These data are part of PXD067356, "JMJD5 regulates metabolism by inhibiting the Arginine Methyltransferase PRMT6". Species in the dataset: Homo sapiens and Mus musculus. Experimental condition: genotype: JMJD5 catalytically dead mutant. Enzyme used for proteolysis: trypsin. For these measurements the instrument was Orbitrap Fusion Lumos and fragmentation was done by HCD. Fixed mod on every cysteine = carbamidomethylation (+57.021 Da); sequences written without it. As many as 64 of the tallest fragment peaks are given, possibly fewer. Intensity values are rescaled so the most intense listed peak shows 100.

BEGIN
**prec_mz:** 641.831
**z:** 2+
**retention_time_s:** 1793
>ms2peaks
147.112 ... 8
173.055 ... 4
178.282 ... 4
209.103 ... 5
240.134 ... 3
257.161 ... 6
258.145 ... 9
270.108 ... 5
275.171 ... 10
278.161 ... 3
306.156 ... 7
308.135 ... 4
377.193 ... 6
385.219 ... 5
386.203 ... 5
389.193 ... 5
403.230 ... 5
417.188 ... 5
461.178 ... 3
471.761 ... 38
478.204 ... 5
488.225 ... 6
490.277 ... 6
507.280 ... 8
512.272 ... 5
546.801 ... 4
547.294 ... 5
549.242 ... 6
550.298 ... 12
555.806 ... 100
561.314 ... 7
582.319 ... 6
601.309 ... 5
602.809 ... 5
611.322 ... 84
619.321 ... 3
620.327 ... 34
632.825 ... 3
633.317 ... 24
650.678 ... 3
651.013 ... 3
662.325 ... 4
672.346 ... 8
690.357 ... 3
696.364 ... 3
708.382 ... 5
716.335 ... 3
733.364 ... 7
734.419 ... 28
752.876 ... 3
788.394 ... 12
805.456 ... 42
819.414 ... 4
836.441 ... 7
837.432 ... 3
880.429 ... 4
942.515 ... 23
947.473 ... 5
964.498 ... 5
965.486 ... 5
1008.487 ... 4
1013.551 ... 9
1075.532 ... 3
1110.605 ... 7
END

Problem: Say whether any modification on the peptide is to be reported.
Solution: Yes. Modification entry: carbamylation on the N-terminus.

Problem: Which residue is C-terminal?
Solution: K, that is, lysine.

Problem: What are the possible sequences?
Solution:
1) [+43.0058]-EPAHALAFQQK (probable)

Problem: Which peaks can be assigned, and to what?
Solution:
- y1, 147.112
- b1, 173.055
- internal AH, 209.103
- y2-18, 257.161
- y2-17, 258.145
- b2, 270.108
- y2, 275.171
- internal PAH, 306.156
- internal PAHA, 377.193
- y3-18, 385.219
- y3-17, 386.203
- y3, 403.230
- y8(2+), 471.761
- b4, 478.204
- internal PAHAL, 490.277
- y9(2+), 507.280
- y10-17(2+), 547.294
- b5, 549.242
- y4, 550.298
- y10(2+), 555.806
- internal PAHALA, 561.314
- precursor-18(2+), 632.825
- precursor-17(2+), 633.317
- b6, 662.325
- b7, 733.364
- y6, 734.419
- y7, 805.456
- b8, 880.429
- y8, 942.515
- b9, 1008.487
- y9, 1013.551
- y10, 1110.605

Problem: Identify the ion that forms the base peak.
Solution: Peak m/z 555.806 -> y10(2+): the last 10 residues (PAHALAFQQK), charge 2+.

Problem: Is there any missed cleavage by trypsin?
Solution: No missed sites.